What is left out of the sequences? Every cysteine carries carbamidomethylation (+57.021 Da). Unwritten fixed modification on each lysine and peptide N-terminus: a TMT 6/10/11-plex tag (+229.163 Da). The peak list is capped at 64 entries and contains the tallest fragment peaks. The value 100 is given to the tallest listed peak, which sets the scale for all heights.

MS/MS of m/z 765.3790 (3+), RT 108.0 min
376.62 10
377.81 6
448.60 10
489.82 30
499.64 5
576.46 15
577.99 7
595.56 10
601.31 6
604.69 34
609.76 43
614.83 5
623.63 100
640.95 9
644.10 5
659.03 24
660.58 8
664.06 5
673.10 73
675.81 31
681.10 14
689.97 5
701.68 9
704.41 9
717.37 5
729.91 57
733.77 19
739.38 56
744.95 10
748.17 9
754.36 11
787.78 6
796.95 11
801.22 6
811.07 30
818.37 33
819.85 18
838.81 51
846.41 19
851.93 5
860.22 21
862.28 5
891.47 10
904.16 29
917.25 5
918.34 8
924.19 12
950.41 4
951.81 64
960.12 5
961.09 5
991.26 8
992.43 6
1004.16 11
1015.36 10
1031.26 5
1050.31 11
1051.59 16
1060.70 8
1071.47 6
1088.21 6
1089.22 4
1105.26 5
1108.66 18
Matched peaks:
* 576.46 = y4
* 704.41 = y5 +Q
* 818.37 = y6 +N
* 595.56 = y10^2
* 862.28 = b5
* 860.22 = b13^2
* 924.19 = b14^2 +Q
* 1004.16 = b15^2 +C
* 1060.70 = b16^2 +I
* 1071.47 = y9-NH3
* 623.63 = b9-H2O^2
* 729.91 = b11-H2O^2
* 1051.59 = b16-H2O^2
Best hit: FPWTTENTGNVNQQCIR
Probability correct: 0.90
Modified residues: only the fixed ones | Theoretical neutral mass: 2293.1113 Da | Intensity explained: 27% | Bond coverage: 8 of 16 | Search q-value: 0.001 | Protein: cGMP-specific 3',5'-cyclic phosphodiesterase (PDE5A, O76074) | Residues whose order the peaks leave open: F1-T5, E6-N7, T8-V11

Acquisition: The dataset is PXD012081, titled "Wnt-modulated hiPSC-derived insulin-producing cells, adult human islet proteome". This one is from Homo sapiens. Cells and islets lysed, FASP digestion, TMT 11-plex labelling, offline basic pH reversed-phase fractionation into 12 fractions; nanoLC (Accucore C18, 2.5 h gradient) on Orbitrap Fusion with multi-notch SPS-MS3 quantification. Experimental condition: run type: fraction series; material: hiPSC-derived pancreatic endocrine cells and adult pancreatic islets (mixed in TMT pool); extract: basic pH reversed-phase peptide fraction. Protease used: trypsin. Mass spectrometer Orbitrap Fusion, fragmentation CID. The fragment scans are low resolution (about ±0.5 m/z).